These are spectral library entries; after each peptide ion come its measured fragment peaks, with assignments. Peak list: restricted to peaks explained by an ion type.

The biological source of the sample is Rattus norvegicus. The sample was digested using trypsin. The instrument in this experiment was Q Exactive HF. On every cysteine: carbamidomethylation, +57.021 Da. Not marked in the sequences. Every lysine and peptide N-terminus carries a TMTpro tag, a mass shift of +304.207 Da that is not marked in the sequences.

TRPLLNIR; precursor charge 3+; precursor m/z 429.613
1) 112.087 / 10 imm R-NH3
2) 158.092 / 7 y(1)-NH3
3) 175.119 / 34 y(1)
4) 271.176 / 4 y(2)-NH3
5) 288.203 / 4 y(2)
6) 305.214 / 16 whole tag
7) 385.219 / 4 y(3)-NH3
8) 402.246 / 10 y(3)
9) 406.262 / 7 b(1)
10) 438.271 / 3 int PLLN
11) 515.330 / 24 y(4)
12) 545.337 / 19 b(2)-NH3
13) 562.363 / 12 b(2)
14) 628.414 / 12 y(5)
15) 642.389 / 4 b(3)-NH3
16) 708.441 / 4 y(6)-NH3
17) 725.467 / 84 y(6)
18) 755.476 / 4 b(4)-NH3
19) 772.500 / 5 b(4)
20) 857.589 / 3 a(5)
21) 864.541 / 15 y(7)-NH3
22) 885.584 / 6 b(5)
23) 971.632 / 6 a(6)
24) 999.627 / 29 b(6)
25) 1286.822 / 100 precursor
Certainty: high, 99%

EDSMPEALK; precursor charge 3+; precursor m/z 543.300
1) 199.108 / 28 int PE-CO
2) 227.103 / 45 int PE
3) 298.140 / 24 int PEA
4) 305.214 / 10 whole tag
5) 434.257 / 7 b(1)
6) 451.320 / 91 y(1)
7) 549.284 / 35 b(2)
8) 564.404 / 46 y(2)
9) 608.321 / 10 a(3)
10) 618.305 / 19 b(3)-H2O
11) 635.441 / 45 y(3)
12) 636.316 / 89 b(3)
13) 739.361 / 38 a(4)
14) 746.474 / 6 y(4)-H2O
15) 749.346 / 14 b(4)-H2O
16) 764.484 / 22 y(4)
17) 767.356 / 100 b(4)
18) 843.525 / 3 y(5)-H2O
19) 861.536 / 22 y(5)
20) 965.457 / 2 a(6)
21) 993.451 / 11 b(6)
22) 1064.488 / 5 b(7)
Certainty: high, 99%

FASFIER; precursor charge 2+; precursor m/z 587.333
1) 112.087 / 4 imm R-NH3
2) 120.081 / 15 imm F
3) 158.092 / 5 y(1)-NH3
4) 175.119 / 42 y(1)
5) 287.133 / 7 y(2)-NH3
6) 304.162 / 3 y(2)
7) 305.214 / 7 whole tag
8) 417.245 / 2 y(3)
9) 424.287 / 3 a(1)
10) 452.283 / 7 b(1)
11) 523.319 / 7 b(2)
12) 564.312 / 3 y(4)
13) 578.327 / 3 precursor-H2O++
14) 592.341 / 5 b(3)-H2O
15) 610.352 / 17 b(3)
16) 651.345 / 3 y(5)
17) 722.383 / 7 y(6)
18) 729.427 / 7 a(4)
19) 739.410 / 7 b(4)-H2O
20) 757.420 / 28 b(4)
21) 870.503 / 8 b(5)
22) 1173.658 / 100 precursor
Certainty: high, 99%

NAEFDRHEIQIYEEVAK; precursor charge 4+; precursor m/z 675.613
1) 110.071 / 3 imm H
2) 136.076 / 14 imm Y
3) 241.082 / 1 int EE-H2O
4) 259.093 / 2 int EE
5) 265.118 / 2 int YE-CO
6) 293.113 / 4 int YE
7) 305.214 / 2 whole tag
8) 419.258 / 1 b(1)
9) 422.156 / 2 int YEE
10) 451.320 / 19 y(1)
11) 522.357 / 35 y(2)
12) 619.337 / 2 b(3)
13) 621.426 / 9 y(3)
14) 732.459 / 1 y(4)-H2O
15) 750.468 / 5 y(4)
16) 861.500 / 1 y(5)-H2O
17) 879.511 / 4 y(5)
18) 881.432 / 3 b(5)
19) 1037.533 / 3 b(6)
20) 1042.576 / 1 y(6)
21) 1174.593 / 5 b(7)
22) 1275.640 / 4 a(8)
23) 1286.609 / 1 b(8)-NH3
24) 1303.635 / 24 b(8)
25) 1388.724 / 5 a(9)
26) 1399.696 / 1 b(9)-NH3
27) 1416.720 / 29 b(9)
28) 1516.783 / 14 a(10)
29) 1526.764 / 2 b(10)-H2O
30) 1527.756 / 3 b(10)-NH3
31) 1544.778 / 100 b(10)
32) 1629.868 / 11 a(11)
33) 1640.837 / 2 b(11)-NH3
34) 1657.862 / 32 b(11)
35) 1792.931 / 4 a(12)
36) 1820.925 / 11 b(12)
37) 1921.974 / 3 a(13)
38) 1932.942 / 1 b(13)-NH3
39) 1949.968 / 16 b(13)
40) 2051.016 / 3 a(14)
41) 2060.990 / 1 b(14)-H2O
42) 2079.010 / 13 b(14)
Certainty: high, 99%

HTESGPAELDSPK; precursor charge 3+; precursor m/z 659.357
1) 110.071 / 4 imm H
2) 141.102 / 5 int PA-CO
3) 155.081 / 3 int GP
4) 169.097 / 6 int PA
5) 224.103 / 3 int SGP-H2O
6) 226.119 / 4 int GPA
7) 242.114 / 3 int SGP
8) 298.140 / 13 int PAE
9) 305.214 / 11 whole tag
10) 318.206 / 3 y(3)++
11) 355.161 / 3 int GPAE
12) 411.224 / 2 int PAEL
13) 414.279 / 5 a(1)
14) 442.273 / 20 b(1)
15) 451.320 / 30 y(1)
16) 525.311 / 4 b(2)-H2O
17) 526.251 / 3 int PAELD
18) 543.321 / 12 b(2)
19) 548.373 / 100 y(2)
20) 617.394 / 4 y(3)-H2O
21) 635.405 / 37 y(3)
22) 644.369 / 6 a(3)
23) 654.353 / 6 b(3)-H2O
24) 672.364 / 33 b(3)
25) 732.422 / 8 y(4)-H2O
26) 741.385 / 12 b(4)-H2O
27) 750.432 / 40 y(4)
28) 759.396 / 23 b(4)
29) 788.422 / 3 a(5)
30) 798.406 / 39 b(5)-H2O
31) 816.417 / 79 b(5)
32) 845.506 / 2 y(5)-H2O
33) 863.516 / 15 y(5)
34) 895.459 / 12 b(6)-H2O
35) 913.470 / 45 b(6)
36) 956.512 / 22 a(7)
37) 966.497 / 9 b(7)-H2O
38) 974.548 / 3 y(6)-H2O
39) 984.507 / 55 b(7)
40) 992.559 / 6 y(6)
41) 1063.598 / 3 y(7)
42) 1085.555 / 12 a(8)
43) 1095.542 / 8 b(8)-H2O
44) 1113.550 / 49 b(8)
45) 1226.634 / 5 b(9)
46) 1323.649 / 3 b(10)-H2O
47) 1341.659 / 10 b(10)
Certainty: high, 99%